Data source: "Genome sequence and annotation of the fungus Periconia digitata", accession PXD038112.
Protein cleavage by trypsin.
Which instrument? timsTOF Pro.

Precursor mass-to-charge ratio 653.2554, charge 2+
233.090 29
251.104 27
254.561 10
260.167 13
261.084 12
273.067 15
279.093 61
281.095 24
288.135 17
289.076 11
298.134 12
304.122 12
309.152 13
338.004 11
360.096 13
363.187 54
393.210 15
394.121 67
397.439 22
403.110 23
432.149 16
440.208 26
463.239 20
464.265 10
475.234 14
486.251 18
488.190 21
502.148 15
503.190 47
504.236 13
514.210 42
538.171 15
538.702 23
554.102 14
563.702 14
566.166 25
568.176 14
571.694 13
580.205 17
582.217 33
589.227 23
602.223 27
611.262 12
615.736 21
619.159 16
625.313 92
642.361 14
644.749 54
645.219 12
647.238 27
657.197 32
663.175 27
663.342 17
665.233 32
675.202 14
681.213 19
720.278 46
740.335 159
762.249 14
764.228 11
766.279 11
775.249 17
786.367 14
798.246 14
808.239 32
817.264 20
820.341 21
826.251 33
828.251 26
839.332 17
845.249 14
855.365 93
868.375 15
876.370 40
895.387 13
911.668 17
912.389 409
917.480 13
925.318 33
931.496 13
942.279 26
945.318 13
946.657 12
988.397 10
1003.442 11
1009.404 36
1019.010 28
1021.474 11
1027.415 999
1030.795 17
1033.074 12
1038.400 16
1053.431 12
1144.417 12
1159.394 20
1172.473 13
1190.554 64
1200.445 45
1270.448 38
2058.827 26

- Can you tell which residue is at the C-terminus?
  The residue is lysine (K).

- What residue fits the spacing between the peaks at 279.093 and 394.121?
  Difference 115.028, in line with aspartate (D) (residue mass 115.027).

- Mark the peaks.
  1027.42 (y9); 912.39 (y8); 740.34 (y6); 855.37 (y7); 625.31 (y5); 394.12 (b3); 279.09 (b2); 363.19 (y3); 644.75 (p-NH3++); 514.21 (y9++); 1009.40 (y9-H2O); 925.32 (b8-H2O); 826.25 (b7-H2O); 251.10 (a2); 663.18 (b6-H2O); 566.17 (b5); 1159.39 (b10); 538.17 (a5); 1172.47 (y10-H2O); 261.08 (b2-H2O)

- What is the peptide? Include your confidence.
  DYDGDDYVSEK
How sure: 0.99

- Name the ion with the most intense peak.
  m/z 1027.415 = y9; the last 9 residues (DGDDYVSEK), charge 1+.

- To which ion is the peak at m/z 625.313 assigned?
  At m/z 625.313: y5, corresponding to the last 5 residues (YVSEK), charge 1+.

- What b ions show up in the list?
  b2, b3, b5 and b10.

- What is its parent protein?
  Family A G protein-coupled receptor-like protein (PDIGIT_LOCUS9925, A0A9W4UJG8), residues 268 to 278.